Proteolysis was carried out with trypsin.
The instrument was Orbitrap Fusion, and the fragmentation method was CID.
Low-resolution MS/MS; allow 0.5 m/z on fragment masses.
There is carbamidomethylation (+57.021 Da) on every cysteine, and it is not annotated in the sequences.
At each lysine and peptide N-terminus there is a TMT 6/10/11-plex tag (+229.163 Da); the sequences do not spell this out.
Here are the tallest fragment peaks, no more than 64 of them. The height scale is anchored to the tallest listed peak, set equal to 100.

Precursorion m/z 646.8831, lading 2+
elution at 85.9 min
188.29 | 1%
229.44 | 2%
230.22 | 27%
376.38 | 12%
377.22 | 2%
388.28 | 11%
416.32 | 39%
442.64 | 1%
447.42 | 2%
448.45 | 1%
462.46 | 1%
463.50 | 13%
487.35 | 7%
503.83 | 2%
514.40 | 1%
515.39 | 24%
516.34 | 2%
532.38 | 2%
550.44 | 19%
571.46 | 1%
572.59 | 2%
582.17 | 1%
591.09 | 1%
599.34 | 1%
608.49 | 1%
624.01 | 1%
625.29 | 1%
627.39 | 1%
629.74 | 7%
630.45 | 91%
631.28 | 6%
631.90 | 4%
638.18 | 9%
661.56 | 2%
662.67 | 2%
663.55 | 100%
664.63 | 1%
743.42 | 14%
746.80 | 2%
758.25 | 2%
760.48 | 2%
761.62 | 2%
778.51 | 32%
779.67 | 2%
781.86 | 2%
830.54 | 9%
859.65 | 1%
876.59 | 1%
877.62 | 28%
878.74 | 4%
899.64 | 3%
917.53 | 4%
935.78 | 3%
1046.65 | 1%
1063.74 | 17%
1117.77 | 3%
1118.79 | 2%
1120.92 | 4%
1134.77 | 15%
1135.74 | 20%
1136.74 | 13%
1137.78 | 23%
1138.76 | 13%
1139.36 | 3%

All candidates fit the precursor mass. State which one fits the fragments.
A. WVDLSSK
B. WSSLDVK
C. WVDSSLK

The answer is A. Matched fragment ions of the b and y series: 12 for A, 4 for B and 8 for C.

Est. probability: 0.99
Matched peaks:
376.38 y1
377.22 y1+i
388.28 a1
416.32 b1
463.50 y2
487.35 a2
515.39 b2
516.34 b2+i
532.38 y3-H2O
550.44 y3
630.45 b3
631.28 b3+i
638.18 prec-H2O²⁺
663.55 y4
664.63 y4+i
743.42 b4
761.62 y5-NH3
778.51 y5
779.67 y5+i
830.54 b5
877.62 y6
878.74 y6+i
899.64 b6-H2O
917.53 b6